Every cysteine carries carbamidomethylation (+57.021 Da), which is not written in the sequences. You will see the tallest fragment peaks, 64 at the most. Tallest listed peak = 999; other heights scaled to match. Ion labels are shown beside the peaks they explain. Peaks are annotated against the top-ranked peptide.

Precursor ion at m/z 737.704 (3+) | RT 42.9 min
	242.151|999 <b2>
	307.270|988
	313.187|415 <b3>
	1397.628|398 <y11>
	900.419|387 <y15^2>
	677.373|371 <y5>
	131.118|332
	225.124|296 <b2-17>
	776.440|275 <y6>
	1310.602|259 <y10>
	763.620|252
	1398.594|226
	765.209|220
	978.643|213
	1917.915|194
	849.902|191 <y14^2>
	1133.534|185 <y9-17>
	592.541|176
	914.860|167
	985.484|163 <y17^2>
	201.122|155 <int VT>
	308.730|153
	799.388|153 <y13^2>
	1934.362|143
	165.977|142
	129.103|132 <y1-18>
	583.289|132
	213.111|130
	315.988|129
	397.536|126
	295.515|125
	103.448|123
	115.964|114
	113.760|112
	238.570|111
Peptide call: LQAVTTSLSCENMVCTLRK
Match confidence: very high
PTMs: only the fixed ones; Molecular formula: C90H159N27O31S3; Calculated mass: 2210.0857 Da; Bonds covered: 9 of 18; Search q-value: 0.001

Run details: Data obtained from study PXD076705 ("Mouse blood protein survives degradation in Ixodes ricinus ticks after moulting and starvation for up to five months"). Material from Ixodes ricinus was analysed. Recorded for this sample: material: whole tick protein extract (pooled ticks). Peptides were produced with trypsin as the protease. Spectra from Q Exactive HF, fragmentation method HCD.